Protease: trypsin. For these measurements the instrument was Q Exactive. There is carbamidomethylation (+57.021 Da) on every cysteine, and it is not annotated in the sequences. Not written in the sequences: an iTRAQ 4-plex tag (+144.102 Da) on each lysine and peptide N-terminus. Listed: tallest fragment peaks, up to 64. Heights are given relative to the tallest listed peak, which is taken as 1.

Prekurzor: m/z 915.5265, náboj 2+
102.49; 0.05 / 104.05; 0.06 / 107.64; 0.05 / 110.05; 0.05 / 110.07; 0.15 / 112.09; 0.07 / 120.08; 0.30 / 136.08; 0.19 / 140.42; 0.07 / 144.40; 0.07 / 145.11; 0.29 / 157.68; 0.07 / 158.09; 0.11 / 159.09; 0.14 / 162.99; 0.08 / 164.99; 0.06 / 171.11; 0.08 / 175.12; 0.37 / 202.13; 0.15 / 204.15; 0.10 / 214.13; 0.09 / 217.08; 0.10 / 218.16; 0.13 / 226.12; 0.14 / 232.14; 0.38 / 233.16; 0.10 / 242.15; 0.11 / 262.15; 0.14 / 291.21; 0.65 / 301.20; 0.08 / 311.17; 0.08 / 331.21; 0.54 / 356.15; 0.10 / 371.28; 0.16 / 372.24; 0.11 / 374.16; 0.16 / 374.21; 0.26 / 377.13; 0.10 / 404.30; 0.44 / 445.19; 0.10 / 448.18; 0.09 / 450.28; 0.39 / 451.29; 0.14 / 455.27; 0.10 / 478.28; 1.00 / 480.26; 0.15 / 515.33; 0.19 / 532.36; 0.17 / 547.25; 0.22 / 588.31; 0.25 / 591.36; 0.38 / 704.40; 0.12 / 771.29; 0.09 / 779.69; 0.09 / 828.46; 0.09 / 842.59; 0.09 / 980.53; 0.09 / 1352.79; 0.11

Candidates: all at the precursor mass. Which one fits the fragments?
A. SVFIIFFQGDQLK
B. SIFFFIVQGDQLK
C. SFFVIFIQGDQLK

The answer is A.

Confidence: 0.99
Marked peaks: 120.08 imm(F), 145.11 intact tag, 204.15 a1, 232.14 b1, 242.15 int(QL), 291.21 y1, 331.21 b2, 404.30 y2, 448.18 int(FQGD), 450.28 a3, 478.28 b3, 515.33 y3-NH3, 532.36 y3, 591.36 b4, 704.40 y5, 1352.79 y10